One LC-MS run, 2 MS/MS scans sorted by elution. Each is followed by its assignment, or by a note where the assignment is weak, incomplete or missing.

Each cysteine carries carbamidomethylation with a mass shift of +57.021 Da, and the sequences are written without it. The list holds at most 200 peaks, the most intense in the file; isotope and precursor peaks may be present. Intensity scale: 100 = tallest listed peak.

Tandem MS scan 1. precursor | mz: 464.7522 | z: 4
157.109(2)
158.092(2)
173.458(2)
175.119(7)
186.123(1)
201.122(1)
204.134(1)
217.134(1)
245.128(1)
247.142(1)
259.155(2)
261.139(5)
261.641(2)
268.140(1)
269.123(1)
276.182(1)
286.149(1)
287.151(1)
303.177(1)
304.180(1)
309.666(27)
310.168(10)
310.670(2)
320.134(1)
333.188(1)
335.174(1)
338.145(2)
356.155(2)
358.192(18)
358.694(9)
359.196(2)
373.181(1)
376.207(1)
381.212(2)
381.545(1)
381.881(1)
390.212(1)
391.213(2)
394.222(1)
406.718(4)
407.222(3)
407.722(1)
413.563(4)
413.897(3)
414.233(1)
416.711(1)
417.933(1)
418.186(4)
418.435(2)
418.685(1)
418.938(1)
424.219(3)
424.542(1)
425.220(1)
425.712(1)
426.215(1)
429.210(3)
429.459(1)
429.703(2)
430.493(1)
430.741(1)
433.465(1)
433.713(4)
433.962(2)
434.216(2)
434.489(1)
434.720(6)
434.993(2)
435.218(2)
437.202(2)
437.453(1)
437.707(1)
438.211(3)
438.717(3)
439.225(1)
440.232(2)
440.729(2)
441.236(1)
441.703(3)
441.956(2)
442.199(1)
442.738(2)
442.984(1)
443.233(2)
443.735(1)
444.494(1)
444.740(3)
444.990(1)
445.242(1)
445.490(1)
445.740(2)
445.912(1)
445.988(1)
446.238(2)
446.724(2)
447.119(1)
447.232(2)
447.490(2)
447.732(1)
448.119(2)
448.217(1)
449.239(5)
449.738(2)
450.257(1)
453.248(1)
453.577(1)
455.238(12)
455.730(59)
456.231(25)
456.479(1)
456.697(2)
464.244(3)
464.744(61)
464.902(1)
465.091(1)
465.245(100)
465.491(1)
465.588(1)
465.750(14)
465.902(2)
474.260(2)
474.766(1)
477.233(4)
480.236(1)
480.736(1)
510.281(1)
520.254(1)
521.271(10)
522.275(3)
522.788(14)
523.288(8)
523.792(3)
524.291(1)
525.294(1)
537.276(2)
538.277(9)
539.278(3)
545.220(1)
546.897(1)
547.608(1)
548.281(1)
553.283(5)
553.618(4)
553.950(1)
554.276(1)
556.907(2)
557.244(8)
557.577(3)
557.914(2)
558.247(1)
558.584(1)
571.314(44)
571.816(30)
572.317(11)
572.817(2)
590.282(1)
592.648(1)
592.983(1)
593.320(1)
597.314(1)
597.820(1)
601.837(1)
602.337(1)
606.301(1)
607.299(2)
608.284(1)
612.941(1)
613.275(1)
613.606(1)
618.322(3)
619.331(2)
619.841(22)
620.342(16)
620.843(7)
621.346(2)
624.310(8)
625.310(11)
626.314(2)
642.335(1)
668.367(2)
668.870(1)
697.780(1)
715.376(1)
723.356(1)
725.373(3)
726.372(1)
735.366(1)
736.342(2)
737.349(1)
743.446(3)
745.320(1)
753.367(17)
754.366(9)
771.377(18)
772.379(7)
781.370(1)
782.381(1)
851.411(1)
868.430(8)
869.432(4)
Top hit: TPAGPPPPPPPPLRN[Deamidated]GHR (more likely than not)
Marked peaks:
m/z 175.119: y1 +R
m/z 474.260: y8^2+
m/z 522.788: y9^2+ +P
m/z 571.314: y10^2+ +P
m/z 381.212: y10^3+
m/z 619.841: y11^2+ +P
m/z 413.563: y11^3+
m/z 668.367: y12^2+ +P
m/z 445.912: y12^3+
m/z 424.219: b5
m/z 521.271: b6 +P
m/z 618.322: b7 +P
m/z 715.376: b8 +P
m/z 157.109: y1-H2O
m/z 158.092: y1-NH3
m/z 619.331: precursor^3+
m/z 381.545: y10^3+ isotope
m/z 381.881: y10^3+ 2nd isotope
m/z 413.897: y11^3+ isotope
m/z 414.233: y11^3+ 2nd isotope
m/z 425.220: b5 isotope
m/z 474.766: y8^2+ isotope
m/z 522.275: b6 isotope
m/z 523.288: y9^2+ isotope
m/z 523.792: y9^2+ 2nd isotope
m/z 524.291: y9^2+ 3rd isotope
m/z 571.816: y10^2+ isotope
m/z 572.317: y10^2+ 2nd isotope
m/z 572.817: y10^2+ 3rd isotope
m/z 620.342: y11^2+ isotope
m/z 620.843: y11^2+ 2nd isotope
m/z 621.346: y11^2+ 3rd isotope
m/z 668.870: y12^2+ isotope

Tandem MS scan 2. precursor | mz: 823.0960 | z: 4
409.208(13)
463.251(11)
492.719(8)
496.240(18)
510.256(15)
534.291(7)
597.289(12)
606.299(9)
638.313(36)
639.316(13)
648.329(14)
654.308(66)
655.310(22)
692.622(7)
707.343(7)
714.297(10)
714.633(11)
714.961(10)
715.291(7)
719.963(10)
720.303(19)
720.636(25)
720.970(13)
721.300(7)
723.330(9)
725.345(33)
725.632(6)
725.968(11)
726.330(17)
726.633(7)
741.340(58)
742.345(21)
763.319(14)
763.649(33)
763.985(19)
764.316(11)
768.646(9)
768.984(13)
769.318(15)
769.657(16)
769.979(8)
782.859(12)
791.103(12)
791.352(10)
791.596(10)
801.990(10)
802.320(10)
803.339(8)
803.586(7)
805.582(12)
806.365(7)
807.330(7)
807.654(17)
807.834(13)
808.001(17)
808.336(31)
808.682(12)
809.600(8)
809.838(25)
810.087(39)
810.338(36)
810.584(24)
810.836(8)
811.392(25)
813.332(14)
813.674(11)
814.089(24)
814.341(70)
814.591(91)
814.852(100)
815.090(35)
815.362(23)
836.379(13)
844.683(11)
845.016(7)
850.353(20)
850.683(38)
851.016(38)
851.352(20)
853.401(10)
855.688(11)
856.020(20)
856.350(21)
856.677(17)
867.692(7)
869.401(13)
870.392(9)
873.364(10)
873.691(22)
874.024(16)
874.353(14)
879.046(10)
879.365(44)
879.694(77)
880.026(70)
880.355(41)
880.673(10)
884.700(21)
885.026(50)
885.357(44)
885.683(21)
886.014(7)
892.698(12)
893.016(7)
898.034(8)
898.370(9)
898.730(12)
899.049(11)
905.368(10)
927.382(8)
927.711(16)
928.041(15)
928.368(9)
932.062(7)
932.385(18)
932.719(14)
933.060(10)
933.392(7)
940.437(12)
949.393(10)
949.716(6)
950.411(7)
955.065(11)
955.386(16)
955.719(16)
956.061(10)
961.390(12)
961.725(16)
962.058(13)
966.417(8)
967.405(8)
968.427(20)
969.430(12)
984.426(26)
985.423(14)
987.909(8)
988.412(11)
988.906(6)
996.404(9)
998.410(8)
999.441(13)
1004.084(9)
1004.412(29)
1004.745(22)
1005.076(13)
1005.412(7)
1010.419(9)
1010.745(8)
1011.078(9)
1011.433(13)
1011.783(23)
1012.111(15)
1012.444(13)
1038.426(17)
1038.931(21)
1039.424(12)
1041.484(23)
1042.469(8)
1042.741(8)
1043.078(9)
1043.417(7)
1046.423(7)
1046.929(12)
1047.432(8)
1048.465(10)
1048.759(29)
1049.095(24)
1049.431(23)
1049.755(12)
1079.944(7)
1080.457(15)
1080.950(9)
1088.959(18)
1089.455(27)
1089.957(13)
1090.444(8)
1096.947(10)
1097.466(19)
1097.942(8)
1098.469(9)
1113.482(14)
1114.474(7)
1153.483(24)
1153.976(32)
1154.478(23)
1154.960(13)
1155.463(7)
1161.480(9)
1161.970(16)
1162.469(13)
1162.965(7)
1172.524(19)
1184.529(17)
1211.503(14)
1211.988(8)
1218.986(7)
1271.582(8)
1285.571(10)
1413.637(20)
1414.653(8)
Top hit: MTVAHM[Oxidation]W[Dioxidation]FDNQIHEADTTEDQSGTSFDK (less likely); else M[Oxidation]TVAHMW[Dioxidation]FDNQIHEADTTEDQSGTSFDK (less likely)
Marked peaks (best match):
m/z 409.208: y3 +FDK
m/z 496.240: y4 +S
m/z 597.289: y5 +T
m/z 654.308: y6 +G
m/z 741.340: y7 +S
m/z 869.401: y8 +Q
m/z 984.426: y9 +D
m/z 492.719: y9^2+
m/z 1113.482: y10 +E
m/z 905.368: b7
m/z 987.909: b16^2+
m/z 1038.426: b17^2+ +T
m/z 692.622: b17^3+
m/z 1088.959: b18^2+ +T
m/z 1153.483: b19^2+ +E
m/z 807.654: b20^3+ +D
m/z 850.353: b21^3+ +Q
m/z 879.365: b22^3+ +S
m/z 932.062: b24^3+ +GT
m/z 723.330: y7-H2O
m/z 966.417: y9-H2O
m/z 967.405: y9-NH3
m/z 807.330: y15-NH3^2+
m/z 932.385: y17-NH3^2+
m/z 1079.944: b18-H2O^2+
m/z 1080.457: b18-NH3^2+
m/z 655.310: y6 isotope
m/z 742.345: y7 isotope
m/z 807.834: y15-NH3^2+ isotope
m/z 850.683: b21^3+ isotope
m/z 851.016: b21^3+ 2nd isotope
m/z 851.352: b21^3+ 3rd isotope
m/z 879.694: b22^3+ isotope
m/z 880.026: b22^3+ 2nd isotope
m/z 880.355: b22^3+ 3rd isotope
m/z 985.423: y9 isotope
m/z 988.412: b16^2+ isotope
m/z 988.906: b16^2+ 2nd isotope
m/z 1038.931: b17^2+ isotope
m/z 1039.424: b17^2+ 2nd isotope
m/z 1080.950: b18-NH3^2+ isotope
m/z 1089.455: b18^2+ isotope
m/z 1089.957: b18^2+ 2nd isotope
m/z 1153.976: b19^2+ isotope
m/z 1154.478: b19^2+ 2nd isotope

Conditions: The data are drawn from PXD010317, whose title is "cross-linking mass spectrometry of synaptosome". The biological source of the sample is Mus musculus. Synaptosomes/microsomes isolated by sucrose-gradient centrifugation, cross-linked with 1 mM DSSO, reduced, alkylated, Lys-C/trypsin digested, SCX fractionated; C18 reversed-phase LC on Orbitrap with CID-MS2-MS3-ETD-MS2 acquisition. The sample: run type: fraction series; strain: C57BL/6; material: hippocampus; extract: synaptosome fraction; treatment: DSSO cross-linking; fraction: SCX fraction 17. Proteins were proteolysed with trypsin. MS/MS on LTQ Orbitrap Elite, fragmentation by CID.